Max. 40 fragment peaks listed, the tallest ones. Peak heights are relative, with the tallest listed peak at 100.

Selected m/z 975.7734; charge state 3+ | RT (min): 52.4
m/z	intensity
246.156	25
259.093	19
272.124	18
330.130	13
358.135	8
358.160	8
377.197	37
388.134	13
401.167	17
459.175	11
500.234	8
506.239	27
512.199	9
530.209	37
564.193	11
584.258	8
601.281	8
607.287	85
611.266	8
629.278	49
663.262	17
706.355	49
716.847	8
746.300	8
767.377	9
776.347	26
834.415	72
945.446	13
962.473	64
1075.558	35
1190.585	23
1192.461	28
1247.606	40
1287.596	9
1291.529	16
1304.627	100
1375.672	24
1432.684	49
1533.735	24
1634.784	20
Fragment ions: y2 246.156, y3 377.197, y4 506.239, y5 607.287, y6 706.355, y7 834.415, y8 962.473, y9 1075.558, y10 1190.585, y11 1247.606, y12 1304.627, y13 1375.672, y14 1432.684, y14^2 716.847, y15 1533.735, y15^2 767.377, y16 1634.784, b3 272.124, b4 401.167, b5 530.209, b6 629.278, b7 776.347, b11 1192.461, b12 1291.529, y8-17 945.446, y12-17 1287.596, b5-18 512.199, b6-18 611.266, a6 601.281, internal EE 259.093, internal AEE 330.130, internal EEV 358.160, internal EEE 388.134, internal AEEE 459.175
Top candidate: AAEEEVFGDDEVTTGAGGDLQQVTEMAR (almost certain, 99%)
Mods: none
Monoisotopic mass: 2924.2982 Da
Precursor mass error: +0.1 ppm
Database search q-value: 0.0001
Source protein: ATP-dependent zinc metalloprotease FtsH 2 (ftsH2, Q55700)
Residues: 493-520
Stretches of unproven order: A1-E3, G8-E11, A27-R28

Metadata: Sample from Synechocystis sp. PCC 6803 substr. GT-I. The sample: strain: PCC 6803 substrain GT-I; material: cells; medium: BG-11; setting: turbidostat photobioreactor, artificial day-night light regime, 7% CO2. Protein cleavage by trypsin. The spectra come from Q Exactive HF, and fragmentation was by HCD.